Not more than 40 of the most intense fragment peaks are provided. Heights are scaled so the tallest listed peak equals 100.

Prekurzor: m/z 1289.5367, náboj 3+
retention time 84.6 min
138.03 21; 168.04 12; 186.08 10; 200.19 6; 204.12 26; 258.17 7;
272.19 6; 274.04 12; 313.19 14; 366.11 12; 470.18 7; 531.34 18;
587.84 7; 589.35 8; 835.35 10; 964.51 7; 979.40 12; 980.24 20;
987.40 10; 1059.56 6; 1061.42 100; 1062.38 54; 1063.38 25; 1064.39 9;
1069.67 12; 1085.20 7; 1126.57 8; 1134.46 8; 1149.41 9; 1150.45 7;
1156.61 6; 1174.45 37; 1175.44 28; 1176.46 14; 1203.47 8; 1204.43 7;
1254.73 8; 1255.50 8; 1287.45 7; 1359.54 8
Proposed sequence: C[Carbamidomethyl]LQ[Deamidated]GEVDC[Carbamidomethyl]WPLPC[Carbamidomethyl]PDVEC[Carbamidomethyl]EFSILPENEC[Carbamidomethyl]C[Carbamidomethyl]PR 80%
Neutral mass: 3865.588 Da
Fragment matches:
138.03 21 (n/a); 168.04 12 (n/a); 186.08 10 (n/a); 200.19 6 (n/a); 204.12 26 (n/a); 258.17 7 (n/a);
272.19 6 (y2+); 274.04 12 (b2+); 313.19 14 (n/a); 366.11 12 (n/a); 470.18 7 (n/a); 531.34 18 (y8++);
587.84 7 (y9++); 589.35 8 (b5+); 835.35 10 (y6+); 964.51 7 (n/a); 979.40 12 (n/a); 980.24 20 (n/a);
987.40 10 (n/a); 1059.56 6 (n/a); 1061.42 100 (y8+); 1062.38 54 (y8+ 13C); 1063.38 25 (n/a); 1064.39 9 (n/a);
1069.67 12 (n/a); 1085.20 7 (n/a); 1126.57 8 (n/a); 1134.46 8 (n/a); 1149.41 9 (b9+); 1150.45 7 (b9+ 13C);
1156.61 6 (y9-H2O+); 1174.45 37 (y9+); 1175.44 28 (y9+ 13C); 1176.46 14 (n/a); 1203.47 8 (n/a); 1204.43 7 (n/a);
1254.73 8 (y20++); 1255.50 8 (n/a); 1287.45 7 (y10+); 1359.54 8 (b11+ or y22++)

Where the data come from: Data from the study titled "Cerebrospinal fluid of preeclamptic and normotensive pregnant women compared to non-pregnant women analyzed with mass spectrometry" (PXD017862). Species: Homo sapiens. Conditions of this sample: material: cerebrospinal fluid; clinical group: non-pregnant. The proteins underwent trypsin digestion. These are HCD spectra acquired on Orbitrap Fusion Lumos. MS2 resolution: low (0.5 m/z tolerance).